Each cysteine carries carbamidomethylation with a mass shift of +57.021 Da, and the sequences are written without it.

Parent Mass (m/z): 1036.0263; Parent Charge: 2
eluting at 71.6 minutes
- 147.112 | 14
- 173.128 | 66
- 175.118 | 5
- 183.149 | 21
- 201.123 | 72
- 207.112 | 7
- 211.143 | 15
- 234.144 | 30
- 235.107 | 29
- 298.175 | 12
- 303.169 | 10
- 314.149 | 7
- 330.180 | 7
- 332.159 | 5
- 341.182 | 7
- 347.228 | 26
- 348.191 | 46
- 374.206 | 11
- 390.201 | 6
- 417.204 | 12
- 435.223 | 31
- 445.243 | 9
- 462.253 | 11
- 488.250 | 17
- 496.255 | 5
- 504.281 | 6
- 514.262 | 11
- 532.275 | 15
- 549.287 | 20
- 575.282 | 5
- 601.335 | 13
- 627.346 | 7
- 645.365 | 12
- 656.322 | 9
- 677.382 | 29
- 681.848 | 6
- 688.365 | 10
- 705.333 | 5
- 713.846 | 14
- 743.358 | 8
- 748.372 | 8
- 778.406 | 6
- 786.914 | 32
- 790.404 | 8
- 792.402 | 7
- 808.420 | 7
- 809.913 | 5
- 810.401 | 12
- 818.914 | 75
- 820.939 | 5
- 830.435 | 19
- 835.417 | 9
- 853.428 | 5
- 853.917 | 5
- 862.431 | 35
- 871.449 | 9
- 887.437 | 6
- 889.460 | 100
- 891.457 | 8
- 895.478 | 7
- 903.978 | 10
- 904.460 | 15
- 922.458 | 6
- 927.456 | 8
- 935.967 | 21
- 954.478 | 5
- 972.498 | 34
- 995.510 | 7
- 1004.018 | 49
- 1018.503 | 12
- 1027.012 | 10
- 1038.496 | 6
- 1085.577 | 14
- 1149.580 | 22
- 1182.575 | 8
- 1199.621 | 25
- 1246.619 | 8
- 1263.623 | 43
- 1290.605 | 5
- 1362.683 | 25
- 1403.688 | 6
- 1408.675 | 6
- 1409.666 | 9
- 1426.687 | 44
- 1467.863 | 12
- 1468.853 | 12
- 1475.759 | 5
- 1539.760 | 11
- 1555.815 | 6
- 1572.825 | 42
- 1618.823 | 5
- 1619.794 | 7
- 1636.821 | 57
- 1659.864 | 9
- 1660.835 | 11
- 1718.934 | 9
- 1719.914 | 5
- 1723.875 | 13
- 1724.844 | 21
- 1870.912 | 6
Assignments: [(147.11, "y1"), (234.14, "y2"), (347.23, "y3"), (462.25, "y4"), (549.29, "y5"), (677.38, "y6"), (792.40, "y7"), (889.46, "y8"), (1149.58, "y10"), (1263.62, "y11"), (1426.69, "y12"), (713.85, "y12^2"), (1539.76, "y13"), (1636.82, "y14"), (818.91, "y14^2"), (862.43, "y15^2"), (1870.91, "y16"), (935.97, "y16^2"), (201.12, "b2"), (348.19, "b3"), (435.22, "b4"), (532.28, "b5"), (645.37, "b6"), (808.42, "b7"), (922.46, "b8"), (1182.58, "b10"), (871.45, "y8-H2O"), (972.50, "y9-CH4SO"), (1085.58, "y10-CH4SO"), (1199.62, "y11-CH4SO"), (1362.68, "y12-CH4SO"), (1408.68, "y12-H2O"), (1409.67, "y12-NH3"), (681.85, "y12-CH4SO^2"), (705.33, "y12-NH3^2"), (1572.83, "y14-CH4SO"), (1618.82, "y14-H2O"), (1619.79, "y14-NH3"), (786.91, "y14-CH4SO^2"), (809.91, "y14-H2O^2"), (810.40, "y14-NH3^2"), (1659.86, "y15-CH4SO"), (830.44, "y15-CH4SO^2"), (853.43, "y15-H2O^2"), (927.46, "y16-NH3^2"), (330.18, "b3-H2O"), (514.26, "b5-H2O"), (627.35, "b6-H2O"), (790.40, "b7-H2O"), (904.46, "b8-H2O"), (173.13, "a2"), (504.28, "a5"), (1004.02, "p-CH4SO^2"), (1027.01, "p-H2O^2"), (183.15, "internal PI-CO"), (207.11, "internal FS-CO"), (211.14, "internal PI"), (235.11, "internal FS"), (298.18, "internal SPI"), (314.15, "internal FSP-H2O"), (332.16, "internal FSP"), (341.18, "internal PDK"), (374.21, "internal PIY"), (445.24, "internal IFSP"), (488.25, "internal PIYN"), (601.34, "internal PIYNI"), (656.32, "internal PDKSDL"), (748.37, "internal PIYNIM[Oxidation]")]
Sequences that fit:
  SIFSPIYNIM[Oxidation]PDKSDLSK	0.99
Modifications: oxidation on M10
Error: +1.8 ppm
Share of listed intensity explained: 84%
Backbone bonds with an ion: 15 of 17
Protein match: Uncharacterized protein (A0A7M7Q3P4)
Organism: Nasonia vitripennis
Observed mass: 2070.038 Da

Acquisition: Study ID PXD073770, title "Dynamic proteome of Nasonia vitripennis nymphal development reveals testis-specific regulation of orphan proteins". Taxonomy: Nasonia vitripennis. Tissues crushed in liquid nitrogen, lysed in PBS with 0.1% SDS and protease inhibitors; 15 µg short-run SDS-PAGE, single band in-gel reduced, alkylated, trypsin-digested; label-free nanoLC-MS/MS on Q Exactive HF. The digesting enzyme was trypsin. What were the spectra measured on? Q Exactive HF.